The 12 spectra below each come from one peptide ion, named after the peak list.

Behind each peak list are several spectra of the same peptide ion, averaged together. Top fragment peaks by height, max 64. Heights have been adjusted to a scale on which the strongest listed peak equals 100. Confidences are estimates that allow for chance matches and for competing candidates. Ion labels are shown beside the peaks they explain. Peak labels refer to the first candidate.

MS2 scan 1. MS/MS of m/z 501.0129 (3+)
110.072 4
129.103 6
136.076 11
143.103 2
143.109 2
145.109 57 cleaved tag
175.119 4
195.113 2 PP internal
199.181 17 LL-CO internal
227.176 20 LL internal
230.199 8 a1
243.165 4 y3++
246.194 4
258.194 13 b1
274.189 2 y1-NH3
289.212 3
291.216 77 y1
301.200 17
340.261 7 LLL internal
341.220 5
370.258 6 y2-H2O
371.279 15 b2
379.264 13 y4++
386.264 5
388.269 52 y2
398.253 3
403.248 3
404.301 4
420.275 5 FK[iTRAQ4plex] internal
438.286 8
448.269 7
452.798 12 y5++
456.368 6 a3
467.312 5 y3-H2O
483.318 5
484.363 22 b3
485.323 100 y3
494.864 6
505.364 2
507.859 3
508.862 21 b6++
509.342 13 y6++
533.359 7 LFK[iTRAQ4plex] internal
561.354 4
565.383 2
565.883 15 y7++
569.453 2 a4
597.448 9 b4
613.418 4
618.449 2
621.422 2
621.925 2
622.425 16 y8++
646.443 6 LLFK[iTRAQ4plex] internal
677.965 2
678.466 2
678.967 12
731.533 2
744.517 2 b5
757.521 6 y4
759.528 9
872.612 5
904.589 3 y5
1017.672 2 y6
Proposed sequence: [iTRAQ4plex]-ILLLFK[iTRAQ4plex]PPK[iTRAQ4plex] (99%)
Chemical formula: C67[13C]9H129N14[15N]3O13; Share of listed intensity explained: 78%

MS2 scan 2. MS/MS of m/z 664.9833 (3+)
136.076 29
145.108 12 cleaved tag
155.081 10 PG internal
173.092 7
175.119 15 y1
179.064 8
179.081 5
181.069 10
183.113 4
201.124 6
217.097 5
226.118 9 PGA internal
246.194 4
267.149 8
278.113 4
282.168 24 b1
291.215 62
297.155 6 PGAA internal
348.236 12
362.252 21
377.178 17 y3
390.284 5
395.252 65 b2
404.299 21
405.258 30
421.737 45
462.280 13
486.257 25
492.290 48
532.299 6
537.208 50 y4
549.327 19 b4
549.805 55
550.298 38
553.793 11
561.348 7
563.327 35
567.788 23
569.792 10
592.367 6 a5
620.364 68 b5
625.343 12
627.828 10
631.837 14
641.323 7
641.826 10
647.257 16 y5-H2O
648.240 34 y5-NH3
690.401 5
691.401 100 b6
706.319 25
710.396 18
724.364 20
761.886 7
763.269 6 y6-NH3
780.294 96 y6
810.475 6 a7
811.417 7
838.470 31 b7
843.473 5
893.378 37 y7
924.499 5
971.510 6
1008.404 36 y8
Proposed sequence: [iTRAQ4plex]-HIPGAAFFDIDQC[Carbamidomethyl]SDR (99%)
Chemical formula: C84[13C]3H129N24[15N]O27S; Share of listed intensity explained: 48%

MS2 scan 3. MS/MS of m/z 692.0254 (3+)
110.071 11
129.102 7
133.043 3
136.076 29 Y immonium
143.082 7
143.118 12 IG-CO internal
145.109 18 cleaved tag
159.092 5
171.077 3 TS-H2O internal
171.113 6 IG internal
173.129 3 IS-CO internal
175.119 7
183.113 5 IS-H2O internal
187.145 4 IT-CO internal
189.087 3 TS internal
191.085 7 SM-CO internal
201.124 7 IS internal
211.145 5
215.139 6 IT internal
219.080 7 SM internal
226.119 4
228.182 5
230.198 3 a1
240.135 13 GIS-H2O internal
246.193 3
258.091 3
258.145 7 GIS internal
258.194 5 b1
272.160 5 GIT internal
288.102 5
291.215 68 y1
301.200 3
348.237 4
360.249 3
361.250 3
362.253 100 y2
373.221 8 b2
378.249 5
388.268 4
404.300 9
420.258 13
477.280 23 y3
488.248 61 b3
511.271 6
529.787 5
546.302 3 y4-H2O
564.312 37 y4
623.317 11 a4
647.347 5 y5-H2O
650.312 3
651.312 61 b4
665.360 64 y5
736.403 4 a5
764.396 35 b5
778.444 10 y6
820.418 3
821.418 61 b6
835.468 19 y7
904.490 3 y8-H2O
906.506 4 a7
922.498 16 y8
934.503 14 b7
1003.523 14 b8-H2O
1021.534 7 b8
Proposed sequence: [iTRAQ4plex]-IDDYIGISMSGITSDAK[iTRAQ4plex] (99%)
Chemical formula: C84[13C]6H148N20[15N]2O31S; Share of listed intensity explained: 86%

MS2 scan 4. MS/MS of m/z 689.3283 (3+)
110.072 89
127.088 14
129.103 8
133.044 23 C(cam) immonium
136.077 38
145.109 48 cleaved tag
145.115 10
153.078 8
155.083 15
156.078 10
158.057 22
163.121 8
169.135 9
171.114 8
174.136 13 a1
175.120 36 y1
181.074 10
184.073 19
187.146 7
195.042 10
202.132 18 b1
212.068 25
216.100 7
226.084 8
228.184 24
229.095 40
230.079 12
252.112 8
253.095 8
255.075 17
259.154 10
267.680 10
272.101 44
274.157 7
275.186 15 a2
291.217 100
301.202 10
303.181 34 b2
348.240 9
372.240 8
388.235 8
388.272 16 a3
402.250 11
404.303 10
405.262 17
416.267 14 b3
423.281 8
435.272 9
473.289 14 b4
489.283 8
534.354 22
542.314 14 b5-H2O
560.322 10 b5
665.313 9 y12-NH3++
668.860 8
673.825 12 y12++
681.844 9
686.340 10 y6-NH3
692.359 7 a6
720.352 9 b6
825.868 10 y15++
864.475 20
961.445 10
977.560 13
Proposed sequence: [iTRAQ4plex]-GTIGSC[Carbamidomethyl]PGFNNNSGNNRR (90%)
Chemical formula: C79[13C]3H132N31[15N]O29S; Share of listed intensity explained: 28%

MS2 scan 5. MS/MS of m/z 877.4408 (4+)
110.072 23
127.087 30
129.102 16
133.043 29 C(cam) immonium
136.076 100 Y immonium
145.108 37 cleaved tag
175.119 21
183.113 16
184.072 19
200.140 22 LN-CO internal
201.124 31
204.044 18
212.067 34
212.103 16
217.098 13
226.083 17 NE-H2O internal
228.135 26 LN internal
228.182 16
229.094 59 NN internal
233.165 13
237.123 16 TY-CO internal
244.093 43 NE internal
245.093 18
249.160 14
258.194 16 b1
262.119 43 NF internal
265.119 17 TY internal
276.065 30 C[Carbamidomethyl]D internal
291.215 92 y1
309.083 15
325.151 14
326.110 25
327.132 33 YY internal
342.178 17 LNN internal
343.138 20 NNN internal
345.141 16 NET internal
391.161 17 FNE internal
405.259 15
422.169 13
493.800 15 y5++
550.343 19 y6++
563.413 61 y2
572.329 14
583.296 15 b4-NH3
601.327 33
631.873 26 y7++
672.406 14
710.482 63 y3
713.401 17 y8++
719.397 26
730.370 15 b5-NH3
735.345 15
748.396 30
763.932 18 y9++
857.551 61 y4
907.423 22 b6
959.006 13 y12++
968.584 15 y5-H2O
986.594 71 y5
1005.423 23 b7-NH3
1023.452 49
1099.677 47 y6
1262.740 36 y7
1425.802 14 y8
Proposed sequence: [iTRAQ4plex]-INNNFC[Carbamidomethyl]DLNNNIFNETYYIEFFK[iTRAQ4plex]K[iTRAQ4plex] (99%)
Chemical formula: C153[13C]9H236N37[15N]3O45S; Share of listed intensity explained: 68%

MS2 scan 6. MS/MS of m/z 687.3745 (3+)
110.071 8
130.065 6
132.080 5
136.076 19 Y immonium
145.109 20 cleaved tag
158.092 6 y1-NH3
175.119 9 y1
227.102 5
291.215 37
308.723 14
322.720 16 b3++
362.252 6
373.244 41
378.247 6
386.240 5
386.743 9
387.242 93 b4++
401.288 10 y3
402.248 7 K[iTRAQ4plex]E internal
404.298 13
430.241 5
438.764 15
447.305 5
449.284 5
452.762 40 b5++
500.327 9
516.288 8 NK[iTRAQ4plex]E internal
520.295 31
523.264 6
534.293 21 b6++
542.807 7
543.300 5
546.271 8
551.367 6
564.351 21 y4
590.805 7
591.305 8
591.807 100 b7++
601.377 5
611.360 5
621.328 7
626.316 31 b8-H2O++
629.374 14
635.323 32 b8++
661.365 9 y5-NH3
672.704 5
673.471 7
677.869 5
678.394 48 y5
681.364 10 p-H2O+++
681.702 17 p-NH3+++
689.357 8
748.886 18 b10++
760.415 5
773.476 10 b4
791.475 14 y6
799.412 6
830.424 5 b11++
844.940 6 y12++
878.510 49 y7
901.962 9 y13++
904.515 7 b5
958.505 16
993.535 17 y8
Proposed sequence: [iTRAQ4plex]-LNK[iTRAQ4plex]EMYDSLNYLIR (99%)
Chemical formula: C87[13C]6H150N22[15N]2O26S; Share of listed intensity explained: 64%

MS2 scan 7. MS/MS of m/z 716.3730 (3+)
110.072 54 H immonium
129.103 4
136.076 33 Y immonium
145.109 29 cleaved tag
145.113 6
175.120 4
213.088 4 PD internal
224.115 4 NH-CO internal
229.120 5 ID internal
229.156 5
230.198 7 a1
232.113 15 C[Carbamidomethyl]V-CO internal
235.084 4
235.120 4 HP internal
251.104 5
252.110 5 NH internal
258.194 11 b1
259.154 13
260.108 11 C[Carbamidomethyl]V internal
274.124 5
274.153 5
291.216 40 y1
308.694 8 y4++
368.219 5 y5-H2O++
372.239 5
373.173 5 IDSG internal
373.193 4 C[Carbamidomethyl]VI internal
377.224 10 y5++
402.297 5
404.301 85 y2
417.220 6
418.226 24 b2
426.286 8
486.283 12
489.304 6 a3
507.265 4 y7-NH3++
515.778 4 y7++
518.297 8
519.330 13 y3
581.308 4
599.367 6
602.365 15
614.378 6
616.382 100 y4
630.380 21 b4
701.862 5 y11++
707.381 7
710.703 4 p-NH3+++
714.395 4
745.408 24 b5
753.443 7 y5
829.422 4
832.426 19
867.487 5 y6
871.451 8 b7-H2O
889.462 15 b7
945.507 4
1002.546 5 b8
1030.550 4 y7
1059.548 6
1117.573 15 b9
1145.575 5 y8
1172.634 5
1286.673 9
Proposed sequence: [iTRAQ4plex]-IC[Carbamidomethyl]VIDSGIDYNHPDLK[iTRAQ4plex] (99%)
Chemical formula: C89[13C]6H151N23[15N]2O29S; Share of listed intensity explained: 77%; Organism: Plasmodium falciparum

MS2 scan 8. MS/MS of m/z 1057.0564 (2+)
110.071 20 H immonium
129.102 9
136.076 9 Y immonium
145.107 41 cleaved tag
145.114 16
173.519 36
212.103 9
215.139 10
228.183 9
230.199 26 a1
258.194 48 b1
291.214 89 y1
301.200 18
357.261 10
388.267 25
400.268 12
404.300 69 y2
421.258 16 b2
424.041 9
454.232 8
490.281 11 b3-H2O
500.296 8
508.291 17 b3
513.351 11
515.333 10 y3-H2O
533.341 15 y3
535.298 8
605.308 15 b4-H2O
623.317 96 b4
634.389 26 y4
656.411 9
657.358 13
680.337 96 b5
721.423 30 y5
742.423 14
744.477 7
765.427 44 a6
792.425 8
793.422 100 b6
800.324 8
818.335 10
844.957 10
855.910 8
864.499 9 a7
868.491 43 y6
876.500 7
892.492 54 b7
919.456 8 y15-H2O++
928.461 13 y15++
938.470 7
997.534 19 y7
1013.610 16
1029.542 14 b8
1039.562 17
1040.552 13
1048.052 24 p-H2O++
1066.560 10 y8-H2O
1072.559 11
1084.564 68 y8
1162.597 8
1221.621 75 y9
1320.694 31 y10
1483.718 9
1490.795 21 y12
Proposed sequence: [iTRAQ4plex]-IYSDGLVHSEFSTELK[iTRAQ4plex] (99%)
Chemical formula: C90[13C]6H149N21[15N]2O30; Share of listed intensity explained: 76%

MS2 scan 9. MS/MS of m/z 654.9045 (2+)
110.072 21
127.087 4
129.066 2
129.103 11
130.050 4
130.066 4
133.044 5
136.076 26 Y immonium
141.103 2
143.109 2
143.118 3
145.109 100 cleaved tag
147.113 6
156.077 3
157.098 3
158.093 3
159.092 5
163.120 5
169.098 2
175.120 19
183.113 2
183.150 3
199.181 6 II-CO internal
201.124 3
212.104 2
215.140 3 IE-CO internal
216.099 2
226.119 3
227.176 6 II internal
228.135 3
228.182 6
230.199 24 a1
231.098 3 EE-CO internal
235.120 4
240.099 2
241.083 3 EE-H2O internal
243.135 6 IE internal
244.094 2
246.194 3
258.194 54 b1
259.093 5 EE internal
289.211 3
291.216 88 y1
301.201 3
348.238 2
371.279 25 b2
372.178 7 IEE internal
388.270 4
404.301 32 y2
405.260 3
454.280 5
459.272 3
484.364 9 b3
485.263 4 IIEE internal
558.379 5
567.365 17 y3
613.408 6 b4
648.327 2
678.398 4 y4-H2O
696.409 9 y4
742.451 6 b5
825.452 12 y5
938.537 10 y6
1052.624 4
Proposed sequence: [iTRAQ4plex]-IIIEEYIK[iTRAQ4plex] (99%)
Chemical formula: C57[13C]6H105N11[15N]2O16; Share of listed intensity explained: 73%

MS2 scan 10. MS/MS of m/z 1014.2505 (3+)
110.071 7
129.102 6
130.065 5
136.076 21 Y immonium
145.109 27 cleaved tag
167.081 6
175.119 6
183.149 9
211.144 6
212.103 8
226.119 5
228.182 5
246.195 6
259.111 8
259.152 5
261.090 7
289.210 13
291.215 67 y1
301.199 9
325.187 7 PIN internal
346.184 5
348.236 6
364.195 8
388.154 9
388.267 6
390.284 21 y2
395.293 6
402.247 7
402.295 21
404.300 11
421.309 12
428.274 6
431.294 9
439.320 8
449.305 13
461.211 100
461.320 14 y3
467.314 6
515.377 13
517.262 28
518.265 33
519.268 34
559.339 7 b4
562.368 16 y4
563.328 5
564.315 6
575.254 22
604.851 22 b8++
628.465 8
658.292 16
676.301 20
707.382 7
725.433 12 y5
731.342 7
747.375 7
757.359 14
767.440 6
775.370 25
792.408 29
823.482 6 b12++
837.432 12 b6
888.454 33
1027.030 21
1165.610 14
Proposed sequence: [iTRAQ4plex]-ILMGYDVK[iTRAQ4plex]PINISLIDLEYTAVK[iTRAQ4plex] (90%)
Chemical formula: C133[13C]9H234N29[15N]3O38S; Share of listed intensity explained: 25%

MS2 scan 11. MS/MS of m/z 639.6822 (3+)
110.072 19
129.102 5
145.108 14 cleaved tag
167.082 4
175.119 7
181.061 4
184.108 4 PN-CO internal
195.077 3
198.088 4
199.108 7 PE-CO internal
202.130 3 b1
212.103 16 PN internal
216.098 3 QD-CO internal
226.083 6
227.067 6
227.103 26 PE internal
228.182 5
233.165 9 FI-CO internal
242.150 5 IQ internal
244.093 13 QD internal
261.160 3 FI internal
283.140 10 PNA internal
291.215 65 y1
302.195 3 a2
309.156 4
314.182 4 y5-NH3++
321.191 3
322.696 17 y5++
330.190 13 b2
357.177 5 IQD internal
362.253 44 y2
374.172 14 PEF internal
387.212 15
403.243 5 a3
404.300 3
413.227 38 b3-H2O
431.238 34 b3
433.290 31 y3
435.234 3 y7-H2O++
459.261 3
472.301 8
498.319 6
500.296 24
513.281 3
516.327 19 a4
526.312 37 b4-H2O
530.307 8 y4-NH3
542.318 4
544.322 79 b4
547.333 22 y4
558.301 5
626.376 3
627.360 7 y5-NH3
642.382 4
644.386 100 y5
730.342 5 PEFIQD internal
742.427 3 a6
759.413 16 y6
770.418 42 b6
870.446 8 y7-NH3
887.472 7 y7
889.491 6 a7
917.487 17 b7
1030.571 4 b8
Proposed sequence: [iTRAQ4plex]-GQTLPEFIQDPNAAK[iTRAQ4plex] (99%)
Chemical formula: C80[13C]6H137N21[15N]2O26; Share of listed intensity explained: 84%

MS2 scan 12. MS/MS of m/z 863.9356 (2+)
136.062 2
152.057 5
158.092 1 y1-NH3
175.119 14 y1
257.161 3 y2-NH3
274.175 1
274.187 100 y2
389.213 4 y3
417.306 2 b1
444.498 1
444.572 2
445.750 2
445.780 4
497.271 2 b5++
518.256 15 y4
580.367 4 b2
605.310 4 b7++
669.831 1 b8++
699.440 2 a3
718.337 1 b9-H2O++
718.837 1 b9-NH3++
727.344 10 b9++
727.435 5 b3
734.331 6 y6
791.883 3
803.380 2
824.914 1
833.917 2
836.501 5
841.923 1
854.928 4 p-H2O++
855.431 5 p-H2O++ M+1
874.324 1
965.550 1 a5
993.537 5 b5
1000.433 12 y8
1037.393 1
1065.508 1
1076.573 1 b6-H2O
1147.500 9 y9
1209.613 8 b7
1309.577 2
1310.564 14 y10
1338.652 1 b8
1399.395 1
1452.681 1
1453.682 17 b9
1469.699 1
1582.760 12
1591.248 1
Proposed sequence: [iTRAQ4plex]-K[iTRAQ4plex]YFHETDEDVR (99%)
Chemical formula: C71[13C]6H115N19[15N]2O24; Share of listed intensity explained: 82%; Organism: Plasmodium falciparum

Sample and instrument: Species of origin: Plasmodium falciparum. Precursors were fragmented using HCD.